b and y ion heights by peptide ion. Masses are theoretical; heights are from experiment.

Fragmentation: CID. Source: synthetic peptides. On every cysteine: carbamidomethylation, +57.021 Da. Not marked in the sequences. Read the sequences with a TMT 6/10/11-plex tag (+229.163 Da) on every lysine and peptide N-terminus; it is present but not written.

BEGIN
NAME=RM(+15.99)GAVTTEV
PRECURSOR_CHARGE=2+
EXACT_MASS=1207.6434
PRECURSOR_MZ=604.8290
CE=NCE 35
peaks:
247.13 <0.02> y2
331.19 <0.02> b4(2+)
348.18 <0.04> y3
380.72 <0.03> b5(2+)
386.27 <0.05> b1
431.24 <0.42> b6(2+)
449.22 <0.07> y4
481.77 <0.12> b7(2+)
533.31 <0.07> b2
546.29 <1.00> b8(2+)
548.29 <0.05> y5
590.33 <0.03> b3
661.37 <0.02> b4
760.43 <0.06> b5
823.39 <0.01> y8
861.48 <0.03> b6
962.53 <0.03> b7
END

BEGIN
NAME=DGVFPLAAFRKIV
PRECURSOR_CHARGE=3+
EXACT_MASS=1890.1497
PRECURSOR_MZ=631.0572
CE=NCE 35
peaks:
231.17 <0.05> y2
294.72 <0.03> y3(2+)
345.20 <0.15> b1
372.77 <0.12> y4(2+)
402.22 <0.10> b2
446.30 <0.03> y5(2+)
481.82 <0.12> y6(2+)
501.29 <0.32> b3
517.34 <0.29> y7(2+)
573.88 <0.40> y8(2+)
588.43 <0.58> y3
648.36 <0.52> b4
652.37 <0.11> b10(2+)
695.94 <0.29> y10(2+)
744.53 <0.03> y4
745.41 <0.11> b5
773.99 <1.00> y12(2+)
831.00 <0.08> b11(2+)
858.49 <0.32> b6
887.54 <0.03> b12(2+)
891.60 <0.03> y5
929.53 <0.08> b7
962.63 <0.05> y6
1000.57 <0.07> b8
1033.67 <0.04> y7
1146.76 <0.01> y8
1147.63 <0.03> b9
1243.81 <0.07> y9
1390.88 <0.01> y10
END

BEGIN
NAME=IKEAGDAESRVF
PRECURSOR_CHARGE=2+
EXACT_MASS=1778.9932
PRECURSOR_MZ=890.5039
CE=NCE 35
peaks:
343.25 <0.03> b1
508.29 <0.38> y4
536.82 <0.12> b6(2+)
572.34 <0.02> b7(2+)
637.33 <0.05> y5
680.38 <0.04> b9(2+)
700.51 <0.08> b2
708.37 <0.80> y6
719.38 <0.08> y11(2+)
758.43 <0.35> b10(2+)
807.96 <0.22> b11(2+)
823.39 <0.02> y7
829.55 <0.19> b3
880.42 <0.02> y8
900.59 <0.04> b4
951.45 <0.14> y9
957.61 <0.02> b5
1072.64 <1.00> b6
1080.50 <0.04> y10
1143.68 <0.04> b7
1272.72 <0.29> b8
1359.75 <0.02> b9
1437.75 <0.05> y11
END